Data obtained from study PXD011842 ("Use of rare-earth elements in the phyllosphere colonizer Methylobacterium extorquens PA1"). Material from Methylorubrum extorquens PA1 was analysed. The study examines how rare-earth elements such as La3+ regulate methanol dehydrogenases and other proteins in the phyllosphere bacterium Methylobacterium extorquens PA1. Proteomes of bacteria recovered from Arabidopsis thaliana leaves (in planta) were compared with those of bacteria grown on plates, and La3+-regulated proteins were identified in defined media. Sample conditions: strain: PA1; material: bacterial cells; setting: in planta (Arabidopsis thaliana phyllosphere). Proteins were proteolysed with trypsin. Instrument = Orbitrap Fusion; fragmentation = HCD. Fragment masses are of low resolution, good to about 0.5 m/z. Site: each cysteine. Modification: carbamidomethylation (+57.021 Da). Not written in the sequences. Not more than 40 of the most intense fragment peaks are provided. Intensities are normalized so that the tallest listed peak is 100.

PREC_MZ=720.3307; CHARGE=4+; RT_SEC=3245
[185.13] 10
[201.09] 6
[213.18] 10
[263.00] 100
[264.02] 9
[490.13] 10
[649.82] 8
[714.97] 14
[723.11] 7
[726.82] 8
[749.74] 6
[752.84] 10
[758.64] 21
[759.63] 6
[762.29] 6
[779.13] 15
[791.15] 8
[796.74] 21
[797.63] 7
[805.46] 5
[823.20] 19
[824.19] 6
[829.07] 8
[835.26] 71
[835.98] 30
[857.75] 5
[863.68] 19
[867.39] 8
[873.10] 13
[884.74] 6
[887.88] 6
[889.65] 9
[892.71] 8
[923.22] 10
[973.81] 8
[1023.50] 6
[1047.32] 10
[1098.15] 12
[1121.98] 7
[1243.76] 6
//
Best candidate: SGGGGGGGDRRPSSGGGAKPNYDLDDDIPF
Confidence: 0.90
Modified residues: none | Molecular formula: C119H180N38O46 | Cleavages seen: 6 of 29 | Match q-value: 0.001 | From protein: Single-stranded DNA-binding protein (Mchl_2518, B7L0Y9) | Observed mass: 2877.294 Da | Residues the ladder does not order: S1-G6, G7-S13, S14-D25, P29-F30
Annotation: y2 263.00, y24^3 835.98, b13 1098.15, b25^3 758.64, b26^3 796.74, b27^3 835.26, y19-H2O^2 973.81